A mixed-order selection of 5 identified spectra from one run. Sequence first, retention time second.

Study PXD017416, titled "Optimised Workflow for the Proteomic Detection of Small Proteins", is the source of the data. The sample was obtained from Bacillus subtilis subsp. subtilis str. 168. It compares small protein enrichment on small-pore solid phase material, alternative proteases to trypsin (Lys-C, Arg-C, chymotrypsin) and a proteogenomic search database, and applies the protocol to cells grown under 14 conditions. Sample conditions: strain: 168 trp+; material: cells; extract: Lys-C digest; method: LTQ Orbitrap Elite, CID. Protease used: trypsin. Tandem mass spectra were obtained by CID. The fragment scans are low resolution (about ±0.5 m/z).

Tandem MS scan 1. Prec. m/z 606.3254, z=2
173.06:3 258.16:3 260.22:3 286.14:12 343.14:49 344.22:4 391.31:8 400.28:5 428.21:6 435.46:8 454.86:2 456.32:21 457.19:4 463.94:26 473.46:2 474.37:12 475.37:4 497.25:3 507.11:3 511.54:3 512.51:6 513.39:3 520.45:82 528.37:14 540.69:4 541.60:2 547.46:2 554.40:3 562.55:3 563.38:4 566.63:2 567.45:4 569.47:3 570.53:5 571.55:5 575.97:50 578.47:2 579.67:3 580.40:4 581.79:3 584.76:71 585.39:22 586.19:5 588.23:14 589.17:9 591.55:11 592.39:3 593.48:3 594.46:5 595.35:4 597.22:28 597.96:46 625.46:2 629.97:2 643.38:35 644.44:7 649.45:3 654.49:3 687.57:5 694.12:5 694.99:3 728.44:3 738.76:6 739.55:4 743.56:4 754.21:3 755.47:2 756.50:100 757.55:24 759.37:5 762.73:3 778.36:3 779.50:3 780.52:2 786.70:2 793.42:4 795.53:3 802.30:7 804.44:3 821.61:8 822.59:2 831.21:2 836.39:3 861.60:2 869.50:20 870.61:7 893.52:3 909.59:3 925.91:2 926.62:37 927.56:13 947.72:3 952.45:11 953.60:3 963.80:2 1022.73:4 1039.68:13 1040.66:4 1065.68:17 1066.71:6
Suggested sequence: [+43.0058]-ELGIIDHMIK
Probability: 90%
Could also be: none found
Marked peaks:
- 173.06: b1
- 258.16: a2
- 260.22: y2
- 286.14: b2
- 343.14: b3
- 391.31: y3
- 456.32: b4
- 457.19: b4 iso1
- 463.94: y8++
- 520.45: y9++
- 528.37: y4
- 569.47: b5
- 597.22: precursor-H2O++
- 625.46: y5-H2O
- 643.38: y5
- 644.44: y5 iso1
- 756.50: y6
- 757.55: y6 iso1
- 869.50: y7
- 870.61: y7 iso1
- 909.59: y8-NH3
- 926.62: y8
- 927.56: y8 iso1
- 952.45: b8
- 953.60: b8 iso1
- 1039.68: y9
- 1040.66: y9 iso1
- 1065.68: b9
- 1066.71: b9 iso1
Retention time: 112.1 min

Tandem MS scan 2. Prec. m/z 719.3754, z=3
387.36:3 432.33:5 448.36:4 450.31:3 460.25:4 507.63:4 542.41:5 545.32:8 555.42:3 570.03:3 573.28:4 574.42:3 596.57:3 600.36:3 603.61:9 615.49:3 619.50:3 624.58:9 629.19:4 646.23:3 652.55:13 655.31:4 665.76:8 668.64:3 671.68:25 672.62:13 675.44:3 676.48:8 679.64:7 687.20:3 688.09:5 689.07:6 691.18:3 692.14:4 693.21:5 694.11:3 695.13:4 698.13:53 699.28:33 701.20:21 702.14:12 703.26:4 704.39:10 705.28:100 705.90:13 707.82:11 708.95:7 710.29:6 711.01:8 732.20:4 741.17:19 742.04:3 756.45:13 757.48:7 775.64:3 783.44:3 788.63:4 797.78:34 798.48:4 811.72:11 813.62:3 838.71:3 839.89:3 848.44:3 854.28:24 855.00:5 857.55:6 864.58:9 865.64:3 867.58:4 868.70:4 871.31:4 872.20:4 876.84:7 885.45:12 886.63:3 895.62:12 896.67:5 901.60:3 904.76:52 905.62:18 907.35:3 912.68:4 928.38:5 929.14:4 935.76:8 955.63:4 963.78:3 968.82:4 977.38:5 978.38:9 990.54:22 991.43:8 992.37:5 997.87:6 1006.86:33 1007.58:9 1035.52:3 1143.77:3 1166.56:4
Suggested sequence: [+43.0058]-TGFTLIHSGWKEPNEVIGK
Probability: 85%
Could also be: none found
Marked peaks:
- 450.31: b4
- 545.32: y5
- 603.61: y16+++
- 652.55: y17+++
- 671.68: y18+++
- 676.48: b6
- 701.20: b12++
- 741.17: y13++
- 756.45: y7
- 757.48: y7 iso1
- 797.78: y14++
- 854.28: y15++
- 885.45: y8
- 886.63: y8 iso1
- 895.62: y16-H2O++
- 904.76: y16++
- 978.38: y17++
- 1006.86: y18++
Retention time: 97.2 min

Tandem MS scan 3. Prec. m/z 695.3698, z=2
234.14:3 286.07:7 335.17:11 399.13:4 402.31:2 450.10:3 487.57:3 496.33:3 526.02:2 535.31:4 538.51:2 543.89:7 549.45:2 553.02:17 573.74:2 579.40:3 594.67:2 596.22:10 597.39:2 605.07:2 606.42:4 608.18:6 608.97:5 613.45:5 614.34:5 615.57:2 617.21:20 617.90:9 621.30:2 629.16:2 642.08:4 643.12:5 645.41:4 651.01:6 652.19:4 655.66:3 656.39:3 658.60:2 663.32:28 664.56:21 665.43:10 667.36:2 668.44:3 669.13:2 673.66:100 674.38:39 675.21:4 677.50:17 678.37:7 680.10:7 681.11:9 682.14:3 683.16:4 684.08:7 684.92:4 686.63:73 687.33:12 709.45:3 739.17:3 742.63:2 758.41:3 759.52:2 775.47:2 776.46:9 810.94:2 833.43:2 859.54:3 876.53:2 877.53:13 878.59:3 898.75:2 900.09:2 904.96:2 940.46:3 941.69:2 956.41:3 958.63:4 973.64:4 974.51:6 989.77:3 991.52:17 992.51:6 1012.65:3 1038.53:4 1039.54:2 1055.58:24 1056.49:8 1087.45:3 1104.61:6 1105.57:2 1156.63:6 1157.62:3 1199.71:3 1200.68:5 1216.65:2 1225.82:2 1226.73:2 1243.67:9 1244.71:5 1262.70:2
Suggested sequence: [+43.0058]-IELNTLGRDTSK
Probability: 90%
Could also be: none found
Marked peaks:
- 234.14: y2
- 286.07: b2
- 335.17: y3
- 553.02: y10++
- 596.22: b5-H2O
- 606.42: y5
- 614.34: b5
- 617.21: y11++
- 645.41: y6-H2O
- 663.32: y6
- 686.63: precursor-H2O++
- 687.33: precursor-NH3++
- 709.45: b6-H2O
- 758.41: y7-H2O
- 776.46: y7
- 859.54: y8-H2O
- 877.53: y8
- 878.59: y8 iso1
- 940.46: b8
- 974.51: y9-NH3
- 991.52: y9
- 992.51: y9 iso1
- 1038.53: b9-NH3
- 1039.54: b9-NH3 iso1
- 1055.58: b9
- 1056.49: b9 iso1
- 1104.61: y10
- 1105.57: y10 iso1
- 1156.63: b10
- 1157.62: b10 iso1
- 1216.65: y11-NH3
- 1243.67: b11
- 1244.71: b11 iso1
Retention time: 76.4 min

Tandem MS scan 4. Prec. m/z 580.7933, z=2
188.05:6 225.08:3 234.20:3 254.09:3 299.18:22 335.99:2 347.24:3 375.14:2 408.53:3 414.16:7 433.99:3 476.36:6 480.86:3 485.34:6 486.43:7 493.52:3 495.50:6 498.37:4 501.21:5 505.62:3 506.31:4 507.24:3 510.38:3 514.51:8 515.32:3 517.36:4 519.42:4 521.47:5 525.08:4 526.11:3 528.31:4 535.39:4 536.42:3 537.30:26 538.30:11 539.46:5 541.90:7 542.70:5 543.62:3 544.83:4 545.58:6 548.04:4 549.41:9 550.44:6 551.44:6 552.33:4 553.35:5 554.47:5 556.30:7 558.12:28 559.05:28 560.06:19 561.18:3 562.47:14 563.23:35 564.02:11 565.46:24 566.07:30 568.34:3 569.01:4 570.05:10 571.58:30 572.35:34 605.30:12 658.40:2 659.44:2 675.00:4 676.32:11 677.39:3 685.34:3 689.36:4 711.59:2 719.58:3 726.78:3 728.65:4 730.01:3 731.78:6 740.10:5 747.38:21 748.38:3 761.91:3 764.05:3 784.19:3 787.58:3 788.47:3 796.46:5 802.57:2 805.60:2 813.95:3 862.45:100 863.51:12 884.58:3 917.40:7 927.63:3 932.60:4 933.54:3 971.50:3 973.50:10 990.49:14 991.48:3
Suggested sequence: [+57.0215]-LQDAAEELSK
Probability: 85%
Could also be: none found
Marked peaks:
- 234.20: y2
- 299.18: b2
- 347.24: y3
- 414.16: b3
- 476.36: y4
- 485.34: b4
- 556.30: b5
- 571.58: precursor-H2O++
- 605.30: y5
- 658.40: y6-H2O
- 676.32: y6
- 677.39: y6 iso1
- 685.34: b6
- 747.38: y7
- 748.38: y7 iso1
- 862.45: y8
- 863.51: y8 iso1
- 973.50: y9-NH3
- 990.49: y9
- 991.48: y9 iso1
Retention time: 48.3 min

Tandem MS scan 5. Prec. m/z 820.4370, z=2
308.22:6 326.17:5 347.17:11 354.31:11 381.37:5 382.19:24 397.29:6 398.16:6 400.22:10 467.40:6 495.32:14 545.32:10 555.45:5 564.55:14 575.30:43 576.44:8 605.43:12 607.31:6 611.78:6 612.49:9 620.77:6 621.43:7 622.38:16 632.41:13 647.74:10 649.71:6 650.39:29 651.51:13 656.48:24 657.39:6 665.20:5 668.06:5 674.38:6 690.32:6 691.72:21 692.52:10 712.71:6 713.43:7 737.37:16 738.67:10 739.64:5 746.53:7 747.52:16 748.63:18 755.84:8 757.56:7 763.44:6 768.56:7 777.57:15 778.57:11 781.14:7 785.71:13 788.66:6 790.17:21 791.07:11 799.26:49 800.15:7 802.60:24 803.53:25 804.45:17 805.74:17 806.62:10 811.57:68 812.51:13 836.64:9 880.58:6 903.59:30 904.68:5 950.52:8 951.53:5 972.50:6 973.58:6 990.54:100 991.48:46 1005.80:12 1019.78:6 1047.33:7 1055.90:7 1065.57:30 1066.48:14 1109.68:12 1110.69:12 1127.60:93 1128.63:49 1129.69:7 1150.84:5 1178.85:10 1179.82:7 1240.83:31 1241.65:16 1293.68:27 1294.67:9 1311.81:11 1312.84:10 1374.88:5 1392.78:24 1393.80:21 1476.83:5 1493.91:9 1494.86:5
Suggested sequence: GSIAALHSVNDLDVTK
Probability: 99%
Could also be: none found
Marked peaks:
- 347.17: y3
- 382.19: b5-H2O
- 400.22: b5
- 495.32: b6-H2O
- 564.55: y10++
- 575.30: y5
- 576.44: y5 iso1
- 620.77: y11++
- 622.38: a7
- 632.41: b7-H2O
- 650.39: b7
- 651.51: b7 iso1
- 656.48: y12++
- 690.32: y6
- 737.37: b8
- 747.52: b15++
- 748.63: y14++
- 804.45: y7
- 811.57: precursor-H2O++
- 836.64: b9
- 903.59: y8
- 904.68: y8 iso1
- 950.52: b10
- 951.53: b10 iso1
- 972.50: y9-H2O
- 990.54: y9
- 991.48: y9 iso1
- 1065.57: b11
- 1066.48: b11 iso1
- 1127.60: y10
- 1128.63: y10 iso1
- 1240.83: y11
- 1241.65: y11 iso1
- 1293.68: b13
- 1311.81: y12
- 1312.84: y12 iso1
- 1374.88: b14-H2O
- 1392.78: b14
- 1393.80: b14 iso1
- 1476.83: b15-NH3
- 1493.91: b15
- 1494.86: b15 iso1
Retention time: 70.0 min